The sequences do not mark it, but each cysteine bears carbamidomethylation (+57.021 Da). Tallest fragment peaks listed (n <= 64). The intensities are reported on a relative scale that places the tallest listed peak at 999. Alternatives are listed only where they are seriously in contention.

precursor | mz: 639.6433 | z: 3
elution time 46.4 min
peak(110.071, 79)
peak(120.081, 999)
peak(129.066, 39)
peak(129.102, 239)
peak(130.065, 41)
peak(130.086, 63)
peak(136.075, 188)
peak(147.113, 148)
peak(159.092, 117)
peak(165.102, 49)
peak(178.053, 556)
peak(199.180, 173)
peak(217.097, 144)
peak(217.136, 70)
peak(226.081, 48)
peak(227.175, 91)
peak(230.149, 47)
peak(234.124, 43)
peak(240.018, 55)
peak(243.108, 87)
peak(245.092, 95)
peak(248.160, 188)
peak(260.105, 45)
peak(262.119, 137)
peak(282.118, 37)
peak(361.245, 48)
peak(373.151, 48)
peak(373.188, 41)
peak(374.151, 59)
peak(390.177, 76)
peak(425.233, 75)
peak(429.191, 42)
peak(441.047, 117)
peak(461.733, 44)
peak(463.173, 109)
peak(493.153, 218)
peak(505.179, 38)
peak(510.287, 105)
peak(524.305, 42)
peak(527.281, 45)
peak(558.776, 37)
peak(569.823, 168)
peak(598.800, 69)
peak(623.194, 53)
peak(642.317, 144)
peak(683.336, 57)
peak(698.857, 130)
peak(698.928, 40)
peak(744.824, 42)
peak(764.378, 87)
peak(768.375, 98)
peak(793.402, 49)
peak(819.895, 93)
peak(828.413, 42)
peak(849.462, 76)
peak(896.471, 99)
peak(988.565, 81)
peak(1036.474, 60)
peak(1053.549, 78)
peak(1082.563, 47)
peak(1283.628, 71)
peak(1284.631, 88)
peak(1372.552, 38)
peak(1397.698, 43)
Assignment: FNQMISNWKEDYITK
Conf.: 0.99
Error: -3.0 ppm | Explained intensity: 54% | Backbone bonds with an ion: 11 of 14
Marked peaks:
m/z 147.113: y1
m/z 248.160: y2
m/z 361.245: y3
m/z 524.305: y4
m/z 768.375: y6
m/z 896.471: y7
m/z 598.800: y9++
m/z 1283.628: y10
m/z 642.317: y10++
m/z 698.857: y11++
m/z 764.378: y12++
m/z 828.413: y13++
m/z 262.119: b2
m/z 390.177: b3
m/z 129.102: y1-H2O
m/z 130.086: y1-NH3
m/z 230.149: y2-H2O
m/z 819.895: y13-NH3++
m/z 245.092: b2-NH3
m/z 373.151: b3-NH3
m/z 234.124: a2
m/z 243.108: internal NQ
m/z 260.105: internal QM
m/z 373.188: internal QMI
m/z 374.151: internal NQM
m/z 120.081: imm. F
m/z 136.075: imm. Y
m/z 159.092: imm. W
m/z 1284.631: y10 M+1

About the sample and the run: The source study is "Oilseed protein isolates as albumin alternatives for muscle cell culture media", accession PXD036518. Sample details: organism: Brassica napus; material: rapeseed protein isolate; extract: alkaline extraction, acid precipitation, soluble at pH 7.2, ultrafiltration 3 kDa. Digestion protease: trypsin. Instrument used: Orbitrap Exploris 480. Fragmentation used: HCD.